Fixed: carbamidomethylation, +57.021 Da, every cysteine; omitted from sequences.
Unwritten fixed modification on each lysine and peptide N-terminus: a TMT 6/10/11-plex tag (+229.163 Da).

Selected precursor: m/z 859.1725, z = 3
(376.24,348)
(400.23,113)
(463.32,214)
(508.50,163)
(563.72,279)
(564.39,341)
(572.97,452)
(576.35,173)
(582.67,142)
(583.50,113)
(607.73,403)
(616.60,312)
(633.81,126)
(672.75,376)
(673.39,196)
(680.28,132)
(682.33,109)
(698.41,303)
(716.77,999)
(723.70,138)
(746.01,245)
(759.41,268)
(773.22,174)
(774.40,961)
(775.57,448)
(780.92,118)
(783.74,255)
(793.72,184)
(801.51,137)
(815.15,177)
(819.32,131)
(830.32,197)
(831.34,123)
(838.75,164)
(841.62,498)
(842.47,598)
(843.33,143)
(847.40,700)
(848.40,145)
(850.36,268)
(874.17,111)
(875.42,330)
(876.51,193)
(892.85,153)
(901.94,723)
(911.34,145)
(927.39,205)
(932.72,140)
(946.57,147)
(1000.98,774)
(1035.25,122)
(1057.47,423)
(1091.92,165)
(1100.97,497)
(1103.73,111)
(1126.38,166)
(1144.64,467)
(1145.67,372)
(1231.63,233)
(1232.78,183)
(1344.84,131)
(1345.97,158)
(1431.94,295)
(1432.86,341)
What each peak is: 376.24: y1 | 572.97: y9++ | 616.60: y10++ | 672.75: y11++ or b10++ | 682.33: b4 | 716.77: b11++ | 774.40: y5 | 775.57: y5 M+1 | 780.92: y13++ | 801.51: a5 | 874.17: y15++ | 875.42: y6 | 876.51: y6 M+1 | 901.94: b15++ | 946.57: y7 | 1035.25: b18-H2O++ | 1100.97: b19++ | 1144.64: y9 | 1145.67: y9 M+1 | 1231.63: y10 or b9 | 1344.84: y11 or b10 | 1431.94: b11
Leading candidate: ILLLFGESELSPTATPSTLK
Estimated confidence: 0.99
Alternative assignments: nothing close
PTMs: only the fixed ones
Elemental formula: C113[13C]8H201N23[15N]2O35
Theoretical neutral mass: 2574.4926 Da
Mass error: +1.2 ppm
Share of listed intensity explained: 44%
Bond coverage: 9 of 19
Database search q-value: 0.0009
Protein match: NFATC2-interacting protein (Nfatc2ip, O09130)
Protein positions: 297-316
Organism: Mus musculus

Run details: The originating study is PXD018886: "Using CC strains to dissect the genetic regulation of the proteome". The sample was obtained from Mus musculus. Proteins were subjected to digestion with trypsin. Instrument: Orbitrap Fusion Lumos (fragmentation by CID). The fragment scans are low resolution (about ±0.5 m/z).